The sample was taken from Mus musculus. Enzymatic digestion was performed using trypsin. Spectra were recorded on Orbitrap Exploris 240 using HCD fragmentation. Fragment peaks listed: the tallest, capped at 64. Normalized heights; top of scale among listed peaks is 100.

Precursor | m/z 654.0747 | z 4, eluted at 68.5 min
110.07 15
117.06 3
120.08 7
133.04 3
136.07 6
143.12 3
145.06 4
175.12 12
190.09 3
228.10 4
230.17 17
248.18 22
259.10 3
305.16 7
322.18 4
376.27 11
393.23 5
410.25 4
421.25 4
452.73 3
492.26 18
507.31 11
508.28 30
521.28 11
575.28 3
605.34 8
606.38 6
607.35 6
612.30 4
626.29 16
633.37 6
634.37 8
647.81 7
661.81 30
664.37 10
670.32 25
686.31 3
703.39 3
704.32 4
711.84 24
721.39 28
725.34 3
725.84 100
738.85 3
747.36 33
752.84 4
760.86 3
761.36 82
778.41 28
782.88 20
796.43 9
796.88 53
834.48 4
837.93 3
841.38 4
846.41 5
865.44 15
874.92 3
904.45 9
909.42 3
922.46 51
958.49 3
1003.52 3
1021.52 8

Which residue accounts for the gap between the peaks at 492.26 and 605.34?
gap=113.08; residue=leucine or isoleucine (L/I); residue mass=113.08

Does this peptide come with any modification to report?
Yes, a TMT 6/10/11-plex tag on the N-terminus and carbamidomethylation on C4.

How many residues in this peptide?
24 residues.

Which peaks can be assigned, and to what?
175.12: y1 | 322.18: y2 | 421.25: y3 | 508.28: y4 | 607.35: y5 | 664.37: y6 | 721.39: y7 | 778.41: y8 | 865.44: y9 | 922.46: y10 | 1021.52: y11 | 492.26: b2 | 605.34: b3 | 909.42: b6 | 626.29: b9^2+ | 661.81: b10^2+ | 725.84: b11^2+ | 761.36: b12^2+ | 796.88: b13^2+ | 846.41: b14^2+ | 874.92: b15^2+ | 305.16: y2-NH3 | 904.45: y10-H2O | 452.73: y10-H2O^2+ | 1003.52: y11-H2O | 747.36: b4-H2O | 752.84: b12-NH3^2+ | 117.06: int(GS-CO) | 145.06: int(GS) | 259.10: int(GSGG) | 120.08: Imm-F | 133.04: Imm-C(cam) | 230.17: intact tag

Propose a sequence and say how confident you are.
[TMT6plex]-FDLC[Carbamidomethyl]GSRGEAQAAVGSGGGVSVFR
Match confidence: 99%

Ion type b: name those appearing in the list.
b2, b3, b6, b9, b10, b11, b12, b13, b14 and b15.

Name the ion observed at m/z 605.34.
The peak at m/z 605.34 belongs to b3, i.e. the first 3 residues (FDL), charge 1+.